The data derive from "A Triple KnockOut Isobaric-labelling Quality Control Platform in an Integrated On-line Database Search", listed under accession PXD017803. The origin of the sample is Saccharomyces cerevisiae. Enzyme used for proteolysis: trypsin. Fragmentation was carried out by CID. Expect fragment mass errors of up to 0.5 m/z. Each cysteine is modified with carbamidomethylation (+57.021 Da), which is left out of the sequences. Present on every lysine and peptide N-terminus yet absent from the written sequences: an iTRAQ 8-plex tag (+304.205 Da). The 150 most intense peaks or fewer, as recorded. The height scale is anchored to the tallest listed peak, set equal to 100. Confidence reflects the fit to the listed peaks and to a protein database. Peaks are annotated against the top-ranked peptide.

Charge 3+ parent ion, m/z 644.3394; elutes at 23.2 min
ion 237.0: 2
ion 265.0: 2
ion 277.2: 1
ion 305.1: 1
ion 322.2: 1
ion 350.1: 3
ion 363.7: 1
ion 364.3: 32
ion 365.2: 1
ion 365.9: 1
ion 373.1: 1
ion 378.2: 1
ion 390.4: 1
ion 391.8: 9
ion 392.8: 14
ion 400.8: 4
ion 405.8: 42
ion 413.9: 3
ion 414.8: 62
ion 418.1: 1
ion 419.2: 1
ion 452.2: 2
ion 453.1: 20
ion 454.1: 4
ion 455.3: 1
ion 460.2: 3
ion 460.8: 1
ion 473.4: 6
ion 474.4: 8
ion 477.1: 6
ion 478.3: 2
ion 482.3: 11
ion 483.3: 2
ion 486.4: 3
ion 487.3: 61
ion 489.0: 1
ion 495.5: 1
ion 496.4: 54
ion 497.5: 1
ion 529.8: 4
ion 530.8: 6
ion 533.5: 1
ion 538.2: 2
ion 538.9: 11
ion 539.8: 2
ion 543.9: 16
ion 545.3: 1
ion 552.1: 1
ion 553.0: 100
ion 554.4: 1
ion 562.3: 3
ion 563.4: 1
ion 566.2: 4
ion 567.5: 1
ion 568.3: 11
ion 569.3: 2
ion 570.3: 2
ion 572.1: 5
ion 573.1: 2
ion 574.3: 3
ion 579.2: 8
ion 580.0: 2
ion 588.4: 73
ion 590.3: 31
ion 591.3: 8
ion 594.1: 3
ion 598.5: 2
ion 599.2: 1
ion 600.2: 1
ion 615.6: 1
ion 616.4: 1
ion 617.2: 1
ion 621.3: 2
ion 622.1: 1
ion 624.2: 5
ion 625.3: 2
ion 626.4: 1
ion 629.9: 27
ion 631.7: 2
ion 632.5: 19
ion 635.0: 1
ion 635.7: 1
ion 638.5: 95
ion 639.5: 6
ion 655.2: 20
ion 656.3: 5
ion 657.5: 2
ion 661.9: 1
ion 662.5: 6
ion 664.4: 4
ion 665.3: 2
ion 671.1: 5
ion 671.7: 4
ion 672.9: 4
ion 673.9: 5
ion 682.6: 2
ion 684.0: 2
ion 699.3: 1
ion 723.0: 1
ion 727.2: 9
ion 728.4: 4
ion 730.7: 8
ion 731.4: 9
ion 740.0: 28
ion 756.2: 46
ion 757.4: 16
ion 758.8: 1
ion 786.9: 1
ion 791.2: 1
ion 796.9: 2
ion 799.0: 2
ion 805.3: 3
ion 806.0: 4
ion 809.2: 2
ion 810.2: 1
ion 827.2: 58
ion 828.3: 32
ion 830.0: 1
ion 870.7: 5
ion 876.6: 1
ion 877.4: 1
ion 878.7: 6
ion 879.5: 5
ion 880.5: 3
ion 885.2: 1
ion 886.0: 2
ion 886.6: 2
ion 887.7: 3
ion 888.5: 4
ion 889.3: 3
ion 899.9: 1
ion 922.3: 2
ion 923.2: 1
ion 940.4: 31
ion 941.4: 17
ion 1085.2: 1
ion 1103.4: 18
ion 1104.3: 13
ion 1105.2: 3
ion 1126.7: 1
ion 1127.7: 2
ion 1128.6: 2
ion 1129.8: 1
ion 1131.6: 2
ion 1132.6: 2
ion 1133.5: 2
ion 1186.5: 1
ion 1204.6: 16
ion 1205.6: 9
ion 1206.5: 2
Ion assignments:
| m/z | ion |
|---|---|
| 364.3 | b4 2+ |
| 414.8 | b5 2+ |
| 453.1 | y3 |
| 454.1 | y3 iso1 |
| 477.1 | b2 |
| 478.3 | b2 iso1 |
| 496.4 | b6 2+ |
| 543.9 | b7-H2O 2+ or y9-NH3 2+ |
| 553.0 | b7 2+ |
| 562.3 | a3 |
| 568.3 | y4 |
| 569.3 | y4 iso1 |
| 588.4 | b8 2+ |
| 590.3 | b3 |
| 591.3 | b3 iso1 |
| 629.9 | b9-H2O 2+ |
| 638.5 | p-H2O 3+ |
| 655.2 | y5 |
| 656.3 | y5 iso1 |
| 727.2 | b4 |
| 728.4 | b4 iso1 |
| 740.0 | b11 2+ |
| 756.2 | y6 |
| 757.4 | y6 iso1 |
| 805.3 | b12 2+ |
| 827.2 | y7 |
| 940.4 | y8 |
| 941.4 | y8 iso1 |
| 1103.4 | y9 |
| 1104.3 | y9 iso1 |
| 1204.6 | y10 |
| 1205.6 | y10 iso1 |
Top candidate: ATIHTYLATSDMFR 0.99
PTMs: only the fixed ones
Molecular formula: C79[13C]7H135N22[15N]O25S
Theoretical neutral mass: 1929.9925 Da
Error: +2.0 ppm
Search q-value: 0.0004
Observed mass: 1929.996 Da
Order not shown by the fragments: A1-T2, F13-R14